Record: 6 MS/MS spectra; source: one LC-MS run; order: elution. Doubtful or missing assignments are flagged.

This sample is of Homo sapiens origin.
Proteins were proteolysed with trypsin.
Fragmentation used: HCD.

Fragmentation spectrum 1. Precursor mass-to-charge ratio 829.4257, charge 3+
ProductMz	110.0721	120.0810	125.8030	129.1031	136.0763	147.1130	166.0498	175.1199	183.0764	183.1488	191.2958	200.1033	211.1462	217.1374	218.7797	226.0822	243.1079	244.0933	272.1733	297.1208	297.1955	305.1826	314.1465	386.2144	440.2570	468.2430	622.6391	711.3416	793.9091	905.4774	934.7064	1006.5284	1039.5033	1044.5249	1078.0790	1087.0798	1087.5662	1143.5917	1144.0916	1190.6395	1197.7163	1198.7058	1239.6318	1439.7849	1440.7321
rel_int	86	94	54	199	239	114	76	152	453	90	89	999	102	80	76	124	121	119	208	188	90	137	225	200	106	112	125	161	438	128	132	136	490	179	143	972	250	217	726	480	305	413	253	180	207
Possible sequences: {"AQNPLGSQ[+0.9840]HISLSLSLQNEYTGK": "more likely than not, 70%", "AQNPLGSQHISLSLSLQNEYTGK isolated at M+1": "less likely, 15%"}
Either deamidation, or the instrument picked a heavier isotope.
Fragment annotation under the best match:
y1	147.1130
y3	305.1826
y4	468.2430
y6	711.3416
y9	1039.5033
y11	1239.6318
y20(2+)	1087.0798
y21(2+)	1144.0916
b2	200.1033
b3	314.1465
y1-H2O	129.1031
b2-NH3	183.0764
b3-NH3	297.1208
int. PL-CO	183.1488
int. PL	211.1462
int. NE-H2O	226.0822
int. QN	243.1079
int. NE	244.0933
imm. H	110.0721
imm. Y	136.0763

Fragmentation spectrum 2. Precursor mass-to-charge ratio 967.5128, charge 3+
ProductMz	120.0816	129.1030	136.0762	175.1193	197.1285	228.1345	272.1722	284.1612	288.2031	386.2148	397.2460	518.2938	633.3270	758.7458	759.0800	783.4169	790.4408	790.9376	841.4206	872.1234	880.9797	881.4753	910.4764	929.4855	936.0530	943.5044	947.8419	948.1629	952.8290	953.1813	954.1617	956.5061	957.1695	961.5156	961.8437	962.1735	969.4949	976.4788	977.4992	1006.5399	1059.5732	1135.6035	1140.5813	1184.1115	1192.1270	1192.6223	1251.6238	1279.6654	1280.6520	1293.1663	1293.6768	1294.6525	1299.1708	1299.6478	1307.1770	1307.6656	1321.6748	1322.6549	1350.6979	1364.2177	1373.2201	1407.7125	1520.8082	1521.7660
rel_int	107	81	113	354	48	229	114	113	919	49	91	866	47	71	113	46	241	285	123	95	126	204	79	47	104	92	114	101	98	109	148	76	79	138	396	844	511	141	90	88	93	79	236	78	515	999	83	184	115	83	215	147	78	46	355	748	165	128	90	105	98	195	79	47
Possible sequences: {"LNVGNERYVFEAVIRWIAHDTEIR": "highly likely, 90%"}
Order taken from the database: L1-N2, V3-R7, Y8-F10, A12-R15, W16-I17, A18-H19, T21-E22
Fragment annotation:
y1	175.1193
y2	288.2031
y4	518.2938
y5	633.3270
y7	841.4206
y9	1140.5813
y13(2+)	790.4408
y17(2+)	1059.5732
b2	228.1345
b7	783.4169
b10	1192.6223
b11	1321.6748
b15(2+)	880.9797
b20(2+)	1192.1270
b22(2+)	1307.1770
y10-NH3	1279.6654
precursor-H2O(3+)	961.5156
precursor-NH3(3+)	961.8437
imm. F	120.0816
imm. Y	136.0762
y13(2+) iso1	790.9376
b15(2+) iso1	881.4753
precursor-NH3(3+) iso1	962.1735

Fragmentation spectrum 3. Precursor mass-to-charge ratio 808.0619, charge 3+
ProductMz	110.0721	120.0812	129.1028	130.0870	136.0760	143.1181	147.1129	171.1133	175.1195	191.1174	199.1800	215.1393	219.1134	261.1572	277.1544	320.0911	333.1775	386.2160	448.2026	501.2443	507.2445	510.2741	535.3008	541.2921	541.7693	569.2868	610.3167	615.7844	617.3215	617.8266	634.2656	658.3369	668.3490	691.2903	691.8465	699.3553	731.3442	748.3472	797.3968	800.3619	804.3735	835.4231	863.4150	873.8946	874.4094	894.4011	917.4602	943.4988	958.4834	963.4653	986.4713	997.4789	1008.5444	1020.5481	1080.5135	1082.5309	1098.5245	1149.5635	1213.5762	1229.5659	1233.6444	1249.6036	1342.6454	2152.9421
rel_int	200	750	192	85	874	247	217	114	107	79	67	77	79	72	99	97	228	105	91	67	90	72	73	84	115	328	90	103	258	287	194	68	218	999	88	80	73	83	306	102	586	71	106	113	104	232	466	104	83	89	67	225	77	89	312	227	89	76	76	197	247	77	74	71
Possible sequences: {"HNFGIVEIDGM[+15.9949]LYILGGEDGEK": "almost certain, 99%"}
Order taken from the database: H1-I5, I8-G10, G17-E18, G20-E21
Fragment annotation:
y1	147.1129
y3	333.1775
y4	448.2026
y6	634.2656
y7	691.2903
y8	804.3735
y9	917.4602
y10	1080.5135
b5	569.2868
b6	668.3490
b7	797.3968
b10	1082.5309
b10(2+)	541.7693
b11	1229.5659
b12	1342.6454
y1-H2O	129.1028
y1-NH3	130.0870
a5	541.2921
int. GI-CO	143.1181
int. GI	171.1133
int. LY	277.1544
int. DGM[+15.9949]	320.0911
imm. H	110.0721
imm. F	120.0812
imm. Y	136.0760

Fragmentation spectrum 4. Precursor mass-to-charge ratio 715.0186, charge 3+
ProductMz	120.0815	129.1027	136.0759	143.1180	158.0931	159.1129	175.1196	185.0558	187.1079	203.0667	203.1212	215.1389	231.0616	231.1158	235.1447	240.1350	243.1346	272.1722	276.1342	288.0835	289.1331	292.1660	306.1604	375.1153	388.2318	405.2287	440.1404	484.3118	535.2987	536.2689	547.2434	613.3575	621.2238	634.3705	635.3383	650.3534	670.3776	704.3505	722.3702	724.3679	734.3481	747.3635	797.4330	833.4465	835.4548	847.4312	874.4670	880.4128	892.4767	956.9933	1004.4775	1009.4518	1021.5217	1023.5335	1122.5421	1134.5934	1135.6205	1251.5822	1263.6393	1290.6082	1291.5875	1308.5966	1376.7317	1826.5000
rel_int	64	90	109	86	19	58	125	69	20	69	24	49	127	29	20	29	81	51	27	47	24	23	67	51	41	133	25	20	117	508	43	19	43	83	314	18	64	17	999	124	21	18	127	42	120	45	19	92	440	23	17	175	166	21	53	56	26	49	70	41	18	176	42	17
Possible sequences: {"DDGSTYKIELEGISVMVMR": "almost certain, 99%"}
Order taken from the database: T5-K7
Fragment annotation:
y1	175.1196
y2	306.1604
y3	405.2287
y4	536.2689
y5	635.3383
y6	722.3702
y7	835.4548
y8	892.4767
y9	1021.5217
y10	1134.5934
y11	1263.6393
y12	1376.7317
y17(2+)	956.9933
b2	231.0616
b3	288.0835
b4	375.1153
b8	880.4128
b9	1009.4518
b10	1122.5421
b11	1251.5822
b12	1308.5966
y1-NH3	158.0931
y2-NH3	289.1331
y8-H2O	874.4670
a2	203.0667
int. SV-CO	159.1129
int. SV	187.1079
int. VM-CO	203.1212
int. IE-CO	215.1389
int. VM	231.1158
int. IE	243.1346
int. YK	292.1660
int. KIEL	484.3118
imm. Y	136.0759

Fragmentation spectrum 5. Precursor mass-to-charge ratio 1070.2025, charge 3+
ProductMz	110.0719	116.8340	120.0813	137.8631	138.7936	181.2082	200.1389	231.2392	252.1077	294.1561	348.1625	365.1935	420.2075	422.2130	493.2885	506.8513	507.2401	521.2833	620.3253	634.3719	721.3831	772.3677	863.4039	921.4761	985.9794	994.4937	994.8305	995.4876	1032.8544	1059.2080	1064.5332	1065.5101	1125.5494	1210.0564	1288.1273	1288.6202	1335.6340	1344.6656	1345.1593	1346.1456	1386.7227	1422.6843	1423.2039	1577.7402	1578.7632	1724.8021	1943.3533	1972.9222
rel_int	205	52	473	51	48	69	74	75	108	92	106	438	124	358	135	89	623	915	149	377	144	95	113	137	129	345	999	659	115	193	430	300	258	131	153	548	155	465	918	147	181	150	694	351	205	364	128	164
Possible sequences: {"INHGVLSAEGFLFVFGGQDENKQTLSSGEK": "highly likely, 90%"}
Order taken from the database: I1-N2, S7-E9, G10-F11, F13-V14, G16-Q18, D19-Q23, S27-K30
Fragment annotation:
y4	420.2075
y5	507.2401
y6	620.3253
y7	721.3831
y12	1335.6340
y15	1577.7402
y16	1724.8021
y18(2+)	985.9794
y24(2+)	1288.1273
y25(2+)	1344.6656
y27(2+)	1422.6843
y28(3+)	994.4937
b3	365.1935
b4	422.2130
b5	521.2833
b6	634.3719
b9	921.4761
b11	1125.5494
b3-NH3	348.1625
a2	200.1389
a5	493.2885
precursor-NH3(3+)	1064.5332
int. NH	252.1077
int. HGV	294.1561
imm. H	110.0719
imm. F	120.0813
y28(3+) iso1	994.8305
y25(2+) iso1	1345.1593

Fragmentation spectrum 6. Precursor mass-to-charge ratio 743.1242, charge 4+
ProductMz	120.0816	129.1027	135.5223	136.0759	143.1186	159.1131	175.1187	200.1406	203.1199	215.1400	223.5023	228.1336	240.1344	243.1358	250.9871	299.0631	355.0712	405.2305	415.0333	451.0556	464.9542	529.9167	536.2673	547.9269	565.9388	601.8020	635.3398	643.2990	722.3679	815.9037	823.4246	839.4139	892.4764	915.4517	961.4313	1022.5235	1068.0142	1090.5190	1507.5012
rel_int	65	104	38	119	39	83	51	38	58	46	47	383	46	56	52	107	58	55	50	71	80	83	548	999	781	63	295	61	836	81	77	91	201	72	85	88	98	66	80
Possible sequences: {"LNYNPPKDDGSTYKIELEGISVMVMR": "highly likely, 90%"}
Order taken from the database: L1-N2, Y3-E18, V24-M25
Fragment annotation:
y1	175.1187
y3	405.2305
y3(2+)	203.1199
y4	536.2673
y5	635.3398
y6	722.3679
y8	892.4764
b2	228.1336
b19(2+)	1068.0142
a2	200.1406
int. IE-CO	215.1400
int. IE	243.1358
imm. Y	136.0759